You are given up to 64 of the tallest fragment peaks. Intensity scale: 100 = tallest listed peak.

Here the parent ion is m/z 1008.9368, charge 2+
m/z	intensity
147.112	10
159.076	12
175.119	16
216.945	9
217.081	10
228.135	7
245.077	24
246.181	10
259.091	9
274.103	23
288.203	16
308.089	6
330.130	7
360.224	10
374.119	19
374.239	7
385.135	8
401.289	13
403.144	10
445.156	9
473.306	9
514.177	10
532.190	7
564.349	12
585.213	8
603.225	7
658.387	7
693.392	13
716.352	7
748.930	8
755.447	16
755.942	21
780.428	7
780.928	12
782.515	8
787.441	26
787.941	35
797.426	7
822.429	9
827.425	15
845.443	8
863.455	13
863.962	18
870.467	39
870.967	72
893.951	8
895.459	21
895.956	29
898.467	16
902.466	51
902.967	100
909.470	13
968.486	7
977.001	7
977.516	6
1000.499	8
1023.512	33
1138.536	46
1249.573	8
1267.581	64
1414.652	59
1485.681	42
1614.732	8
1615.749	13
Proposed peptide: SADEEAFEDNSEEYIIR (prob. 99%)
Modifications: none | Error: -0.3 ppm | Matched intensity: 41% | Bond coverage: 15 of 16 | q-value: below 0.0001 | Protein: Exportin-2 (cse1l, Q7SZC2) | Organism: Danio rerio | Neutral mass: 2015.859 Da | Order not shown by the fragments: S1-A2
Peak assignments:
147.112	10	?
159.076	12	b2
175.119	16	y1
216.945	9	?
217.081	10	?
228.135	7	?
245.077	24	?
246.181	10	?
259.091	9	?
274.103	23	b3
288.203	16	y2
308.089	6	?
330.130	7	int. EEA
360.224	10	?
374.119	19	int. DEE
374.239	7	?
385.135	8	b4-H2O
401.289	13	y3
403.144	10	b4
445.156	9	int. ADEE
473.306	9	?
514.177	10	b5-H2O
532.190	7	b5
564.349	12	y4
585.213	8	b6-H2O
603.225	7	b6
658.387	7	?
693.392	13	y5
716.352	7	?
748.930	8	?
755.447	16	?
755.942	21	?
780.428	7	?
780.928	12	?
782.515	8	?
787.441	26	?
787.941	35	?
797.426	7	?
822.429	9	y6
827.425	15	?
845.443	8	?
863.455	13	?
863.962	18	?
870.467	39	?
870.967	72	?
893.951	8	?
895.459	21	?
895.956	29	?
898.467	16	?
902.466	51	?
902.967	100	?
909.470	13	y7
968.486	7	?
977.001	7	?
977.516	6	?
1000.499	8	?
1023.512	33	y8
1138.536	46	y9
1249.573	8	y10-H2O
1267.581	64	y10
1414.652	59	y11
1485.681	42	y12
1614.732	8	y13
1615.749	13	?

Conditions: Source organism: Danio rerio. Recorded for this sample: material: whole brain homogenate. enzyme=trypsin. Measurements were performed with Q Exactive as the instrument.